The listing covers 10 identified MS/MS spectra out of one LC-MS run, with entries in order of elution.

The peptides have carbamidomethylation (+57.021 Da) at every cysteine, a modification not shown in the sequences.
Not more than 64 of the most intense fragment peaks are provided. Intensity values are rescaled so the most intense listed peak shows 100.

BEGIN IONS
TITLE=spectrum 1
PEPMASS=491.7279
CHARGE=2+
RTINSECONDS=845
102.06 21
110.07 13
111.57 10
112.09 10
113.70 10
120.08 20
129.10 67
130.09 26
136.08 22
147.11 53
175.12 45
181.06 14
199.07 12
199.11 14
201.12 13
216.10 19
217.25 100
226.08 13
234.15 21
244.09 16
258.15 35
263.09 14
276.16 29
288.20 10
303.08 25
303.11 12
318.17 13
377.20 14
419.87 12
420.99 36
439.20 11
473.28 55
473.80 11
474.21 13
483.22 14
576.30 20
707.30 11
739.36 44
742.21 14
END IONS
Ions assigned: 147.11 y1; 276.16 y2; 576.30 y5; 739.36 y6; 244.09 b2; 707.30 b6; 129.10 y1-H2O; 130.09 y1-NH3; 258.15 y2-H2O; 226.08 b2-H2O; 216.10 a2; 102.06 immonium E; 136.08 immonium Y
Likeliest peptide: NEYGKDEK [0.95]
Molecular formula: C41H63N11O17; Precursor mass error: +0.9 ppm; From protein: BDNF/NT-3 growth factors receptor (NTRK2, Q16620); Observed mass: 981.441 Da

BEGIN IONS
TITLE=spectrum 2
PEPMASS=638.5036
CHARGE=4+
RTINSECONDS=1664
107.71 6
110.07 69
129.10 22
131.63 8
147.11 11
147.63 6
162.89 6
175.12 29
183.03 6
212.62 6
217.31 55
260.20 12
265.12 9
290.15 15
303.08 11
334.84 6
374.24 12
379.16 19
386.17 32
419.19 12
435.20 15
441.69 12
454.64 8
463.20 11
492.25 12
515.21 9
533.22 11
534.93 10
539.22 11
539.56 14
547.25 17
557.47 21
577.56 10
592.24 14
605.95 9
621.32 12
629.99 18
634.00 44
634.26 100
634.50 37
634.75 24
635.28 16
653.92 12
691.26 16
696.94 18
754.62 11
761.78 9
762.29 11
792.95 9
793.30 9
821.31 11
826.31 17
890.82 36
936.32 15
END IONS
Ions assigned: 175.12 y1; 290.15 y2; 419.19 y3; 547.25 y4; 386.17 y6^2; 515.21 y8^2; 539.22 y13^3; 577.56 y14^3; 653.92 y16^3; 696.94 y17^3; 463.20 b4; 592.24 b5; 821.31 b7; 936.32 b8; 761.78 b13^2; 826.31 b14^2; 890.82 b15^2; 754.62 b19^3; 792.95 b20^3; 441.69 y7-H2O^2; 435.20 a4; 634.00 parent-H2O^4; 110.07 immonium H; 539.56 y13^3 M+1; 762.29 b13^2 M+1
Likeliest peptide: [Gln->pyro-Glu]-QVDHENDDADREDEEHSQEDR [0.99]
Molecular formula: C98H143N33O48; Precursor mass error: +3.5 ppm; From protein: DmX-like protein 2 (DMXL2, Q8TDJ6); Observed mass: 2549.985 Da

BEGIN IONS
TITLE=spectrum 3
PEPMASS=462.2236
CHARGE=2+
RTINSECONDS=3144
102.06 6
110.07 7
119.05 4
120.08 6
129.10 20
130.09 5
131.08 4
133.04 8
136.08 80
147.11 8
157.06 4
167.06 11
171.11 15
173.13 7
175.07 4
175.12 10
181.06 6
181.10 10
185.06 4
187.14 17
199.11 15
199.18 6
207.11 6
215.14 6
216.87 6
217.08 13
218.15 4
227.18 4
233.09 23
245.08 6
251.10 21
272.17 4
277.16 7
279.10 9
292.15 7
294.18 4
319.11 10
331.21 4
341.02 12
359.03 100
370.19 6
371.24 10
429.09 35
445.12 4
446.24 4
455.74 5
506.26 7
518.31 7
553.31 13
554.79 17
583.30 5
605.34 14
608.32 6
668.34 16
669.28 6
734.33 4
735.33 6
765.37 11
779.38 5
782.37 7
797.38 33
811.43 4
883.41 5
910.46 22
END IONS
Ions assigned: 175.12 y1; 371.24 y3; 518.31 y4; 605.34 y5; 765.37 y6; 319.11 b3; 131.08 a2; 120.08 immonium F; 133.04 immonium C(cam)
Likeliest peptide: GTCSFPVR [0.90]
Molecular formula: C39H62N12O12S; Precursor mass error: -0.5 ppm; From protein: Numb-like protein (NUMBL, Q9Y6R0); Observed mass: 922.433 Da
Probable second peptide in the scan: YDPTIEDSYRK, charge 3, m/z 462.89; its peaks: 147.11 y1; 279.10 b2; 553.31 y4; 668.34 y5; 797.38 y6; 910.46 y7

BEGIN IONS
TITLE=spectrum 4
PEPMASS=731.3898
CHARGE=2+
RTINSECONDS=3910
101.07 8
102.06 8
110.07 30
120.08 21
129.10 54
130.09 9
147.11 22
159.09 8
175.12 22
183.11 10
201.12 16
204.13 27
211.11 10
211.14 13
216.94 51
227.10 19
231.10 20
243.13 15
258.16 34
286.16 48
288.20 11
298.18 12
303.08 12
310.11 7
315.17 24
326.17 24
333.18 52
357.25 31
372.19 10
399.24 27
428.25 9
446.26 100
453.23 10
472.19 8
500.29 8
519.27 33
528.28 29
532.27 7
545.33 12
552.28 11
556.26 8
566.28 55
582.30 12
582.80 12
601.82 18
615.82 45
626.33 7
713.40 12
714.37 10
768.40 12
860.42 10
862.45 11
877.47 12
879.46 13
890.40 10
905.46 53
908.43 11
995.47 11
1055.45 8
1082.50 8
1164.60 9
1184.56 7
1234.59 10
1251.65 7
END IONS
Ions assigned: 147.11 y1; 582.30 y5; 879.46 y8; 1164.60 y11; 582.80 y11^2; 211.14 b2; 298.18 b3; 129.10 y1-H2O; 130.09 y1-NH3; 862.45 y8-NH3; 110.07 immonium H
Likeliest peptide: LPSPTSPLSPHSNK [0.90]
Molecular formula: C64H104N18O21; Precursor mass error: +1.8 ppm; From protein: Protein piccolo (PCLO, Q9Y6V0); Observed mass: 1460.765 Da

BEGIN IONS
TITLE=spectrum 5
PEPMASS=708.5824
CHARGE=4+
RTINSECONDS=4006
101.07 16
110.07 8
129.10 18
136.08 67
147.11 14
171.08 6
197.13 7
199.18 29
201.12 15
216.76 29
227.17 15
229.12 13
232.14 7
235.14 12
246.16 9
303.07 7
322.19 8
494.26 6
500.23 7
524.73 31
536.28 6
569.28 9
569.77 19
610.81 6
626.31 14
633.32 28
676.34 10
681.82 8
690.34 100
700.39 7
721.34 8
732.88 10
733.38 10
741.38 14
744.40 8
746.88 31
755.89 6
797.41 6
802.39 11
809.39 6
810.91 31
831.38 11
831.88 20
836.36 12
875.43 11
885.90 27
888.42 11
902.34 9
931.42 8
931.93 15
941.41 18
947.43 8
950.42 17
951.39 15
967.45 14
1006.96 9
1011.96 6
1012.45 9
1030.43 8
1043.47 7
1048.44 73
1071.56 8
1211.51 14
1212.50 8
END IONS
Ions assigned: 147.11 y1; 721.34 y6; 836.36 y7; 951.39 y8; 1048.44 y9; 524.73 y9^2; 1211.51 y10; 741.38 b7; 633.32 b12^2; 690.34 b13^2; 746.88 b14^2; 810.91 b15^2; 129.10 y1-H2O; 1030.43 y9-H2O; 681.82 b13-NH3^2; 802.39 b15-NH3^2; 101.07 a2; 110.07 immonium H; 136.08 immonium Y
Likeliest peptide: AGIPQHHPPMAQNLQYPDDSDDEKK [0.90]
Molecular formula: C121H183N35O42S; Precursor mass error: +0.9 ppm; From protein: Nectin-1 (NECTIN1, Q15223); Observed mass: 2830.300 Da

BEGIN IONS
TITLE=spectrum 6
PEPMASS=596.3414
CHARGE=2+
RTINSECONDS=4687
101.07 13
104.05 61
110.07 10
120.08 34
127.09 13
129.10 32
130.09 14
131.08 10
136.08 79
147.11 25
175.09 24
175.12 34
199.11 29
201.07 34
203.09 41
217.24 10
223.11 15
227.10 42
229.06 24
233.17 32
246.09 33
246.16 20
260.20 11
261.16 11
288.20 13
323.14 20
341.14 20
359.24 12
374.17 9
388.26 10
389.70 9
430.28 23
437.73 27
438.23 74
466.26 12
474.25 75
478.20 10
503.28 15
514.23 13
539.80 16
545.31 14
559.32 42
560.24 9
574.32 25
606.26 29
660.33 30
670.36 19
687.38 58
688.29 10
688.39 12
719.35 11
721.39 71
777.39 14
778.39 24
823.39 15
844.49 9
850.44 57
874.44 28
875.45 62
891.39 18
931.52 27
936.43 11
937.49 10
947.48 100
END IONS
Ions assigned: 147.11 y1; 260.20 y2; 844.49 y7; 931.52 y8; 466.26 y8^2; 539.80 y9^2; 261.16 b2; 129.10 y1-H2O; 130.09 y1-NH3; 233.17 a2; 120.08 immonium F
Likeliest peptide: LFSNLKDNLK [0.90]
Molecular formula: C54H90N14O16; Precursor mass error: +1.9 ppm; From protein: Auxilin (DNAJC6, O75061); Observed mass: 1190.668 Da
Probable second peptide in the scan: MNPEFADQIK, charge 2, m/z 596.79; its peaks: 246.09 b2; 388.26 y3; 503.28 y4; 574.32 y5; 721.39 y6; 850.44 y7; 947.48 y8

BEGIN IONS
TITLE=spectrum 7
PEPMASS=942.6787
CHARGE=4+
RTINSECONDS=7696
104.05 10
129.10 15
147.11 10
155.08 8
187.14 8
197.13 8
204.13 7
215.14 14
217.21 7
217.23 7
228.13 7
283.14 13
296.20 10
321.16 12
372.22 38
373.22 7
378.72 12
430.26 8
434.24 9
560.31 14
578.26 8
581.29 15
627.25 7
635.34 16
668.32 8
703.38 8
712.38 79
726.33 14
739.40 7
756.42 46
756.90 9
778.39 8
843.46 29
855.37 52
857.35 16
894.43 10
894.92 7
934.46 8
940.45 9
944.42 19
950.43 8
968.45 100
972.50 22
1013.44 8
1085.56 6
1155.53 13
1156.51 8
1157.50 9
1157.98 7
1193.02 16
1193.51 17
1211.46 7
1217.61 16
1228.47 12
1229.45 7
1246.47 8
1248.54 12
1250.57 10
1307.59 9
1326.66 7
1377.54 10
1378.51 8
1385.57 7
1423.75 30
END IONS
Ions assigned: 147.11 y1; 204.13 y2; 372.22 y4; 560.31 y6; 756.42 y8; 378.72 y8^2; 843.46 y9; 972.50 y10; 635.34 y13^2; 1423.75 y15; 712.38 y15^2; 726.33 b6; 855.37 b7; 968.45 b8; 1307.59 b12; 129.10 y1-H2O; 228.13 y5-H2O^2; 739.40 y8-NH3; 703.38 y15-H2O^2; 155.08 internal PG; 197.13 internal PV; 283.14 internal PGQ; 581.29 internal PGPSLE; 104.05 immonium M
Likeliest peptide: THLCDVEIPGQGPMCESNSTMPGPSLESPVSTPAGK [0.90]
Molecular formula: C156H251N43O57S4; Precursor mass error: -2.4 ppm; From protein: Deaminated glutathione amidase (NIT1, Q86X76); Observed mass: 3766.686 Da

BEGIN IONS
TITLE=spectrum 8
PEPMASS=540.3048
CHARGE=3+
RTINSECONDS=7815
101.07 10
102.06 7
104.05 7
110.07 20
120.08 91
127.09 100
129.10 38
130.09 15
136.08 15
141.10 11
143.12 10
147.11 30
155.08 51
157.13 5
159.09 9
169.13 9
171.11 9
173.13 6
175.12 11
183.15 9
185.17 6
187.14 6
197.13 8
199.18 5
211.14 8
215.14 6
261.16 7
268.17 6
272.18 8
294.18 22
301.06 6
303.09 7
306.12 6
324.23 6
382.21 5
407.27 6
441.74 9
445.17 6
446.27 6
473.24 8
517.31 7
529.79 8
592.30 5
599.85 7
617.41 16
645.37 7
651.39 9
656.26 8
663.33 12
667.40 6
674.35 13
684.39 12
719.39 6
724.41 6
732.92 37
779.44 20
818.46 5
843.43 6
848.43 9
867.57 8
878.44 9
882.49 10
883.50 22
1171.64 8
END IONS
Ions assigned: 147.11 y1; 294.18 y2; 407.27 y3; 617.41 y5; 883.50 y7; 684.39 y12^2; 732.92 y13^2; 155.08 b2; 129.10 y1-H2O; 130.09 y1-NH3; 724.41 y13-NH3^2; 127.09 a2; 143.12 internal GL-CO; 171.11 internal GL; 183.15 internal PL-CO; 211.14 internal PL; 268.17 internal PGL; 324.23 internal PLL; 382.21 internal PGLN; 102.06 immonium E; 110.07 immonium H; 120.08 immonium F
Likeliest peptide: GPPGLNSIHEPLLFK [0.99]
Molecular formula: C76H119N19O20; Precursor mass error: +2.9 ppm; From protein: Leucine-rich repeat-containing protein 4B (LRRC4B, Q9NT99); Observed mass: 1617.893 Da

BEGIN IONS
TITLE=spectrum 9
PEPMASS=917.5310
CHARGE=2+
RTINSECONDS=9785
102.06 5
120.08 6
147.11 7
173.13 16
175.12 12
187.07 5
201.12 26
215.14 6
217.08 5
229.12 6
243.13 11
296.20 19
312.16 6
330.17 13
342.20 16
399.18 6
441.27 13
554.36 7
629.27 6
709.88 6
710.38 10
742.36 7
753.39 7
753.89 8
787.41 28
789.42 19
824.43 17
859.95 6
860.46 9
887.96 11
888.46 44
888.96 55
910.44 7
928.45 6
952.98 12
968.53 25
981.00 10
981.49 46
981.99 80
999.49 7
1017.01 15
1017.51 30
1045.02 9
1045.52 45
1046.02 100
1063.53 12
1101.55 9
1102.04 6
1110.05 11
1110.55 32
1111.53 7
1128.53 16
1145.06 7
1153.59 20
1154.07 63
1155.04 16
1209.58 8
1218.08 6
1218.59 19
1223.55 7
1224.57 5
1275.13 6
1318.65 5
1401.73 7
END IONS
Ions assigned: 147.11 y1; 968.53 y9; 229.12 b2; 342.20 b3; 441.27 b4; 554.36 b5; 201.12 a2
Likeliest peptide: DIIVIVNVPPAISMPQK [0.90]
Molecular formula: C84H144N20O23S; Precursor mass error: +2.2 ppm; From protein: Neural cell adhesion molecule 2 (NCAM2, O15394); Observed mass: 1833.047 Da
Probable second peptide in the scan: AYHEQLSVAEITNACFEPANQMVK, charge 3, m/z 917.44; its peaks: 629.27 b5; 787.41 y7; 928.45 b8; 999.49 b9; 1063.53 y9; 1128.53 b10; 1223.55 y10

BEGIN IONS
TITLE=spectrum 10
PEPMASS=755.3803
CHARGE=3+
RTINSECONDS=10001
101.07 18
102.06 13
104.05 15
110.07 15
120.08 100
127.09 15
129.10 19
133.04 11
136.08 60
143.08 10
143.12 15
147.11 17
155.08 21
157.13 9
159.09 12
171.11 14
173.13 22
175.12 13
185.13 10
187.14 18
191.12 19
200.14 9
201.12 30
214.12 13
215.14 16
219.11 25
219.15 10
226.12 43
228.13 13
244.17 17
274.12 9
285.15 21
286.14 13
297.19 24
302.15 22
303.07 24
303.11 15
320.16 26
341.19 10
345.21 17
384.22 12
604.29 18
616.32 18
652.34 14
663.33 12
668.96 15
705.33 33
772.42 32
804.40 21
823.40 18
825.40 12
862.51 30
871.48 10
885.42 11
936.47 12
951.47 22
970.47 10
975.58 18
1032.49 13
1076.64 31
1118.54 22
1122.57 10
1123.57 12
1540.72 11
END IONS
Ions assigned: 175.12 y1; 604.29 y5; 705.33 y6; 804.40 y7; 951.47 y8; 285.15 b3; 384.22 b4; 129.10 a2; 101.07 immonium Q; 102.06 immonium E; 120.08 immonium F; 133.04 immonium C(cam); 159.09 immonium W
Likeliest peptide: GVQVVACLSVNDAFVTGEWGR [0.90]
Molecular formula: C99H154N28O31S; Precursor mass error: +6.0 ppm; From protein: Peroxiredoxin-5, mitochondrial (PRDX5, P30044); Observed mass: 2263.119 Da
Probable second peptide in the scan: GPAVGIDLGTTYSCVGVFQHGK, charge 3, m/z 755.04; its peaks: 147.11 y1; 155.08 b2; 226.12 b3; 341.19 y3; 616.32 y5; 871.48 y8; 1118.54 y10; 1540.72 y14

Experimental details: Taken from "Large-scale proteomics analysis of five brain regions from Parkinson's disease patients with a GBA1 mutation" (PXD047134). Sample source (organism): Homo sapiens. Non-targeted proteomics of post-mortem brain tissue from Parkinson's disease patients with a GBA1 mutation, idiopathic Parkinson's disease patients and matched controls. The study asks how protein levels and pathways differ between these groups across five brain regions. Recorded for this sample: material: brain tissue; clinical group: idiopathic Parkinson's disease. Digestion enzyme: trypsin. Instrument used: Q Exactive HF. Fragmentation used: HCD.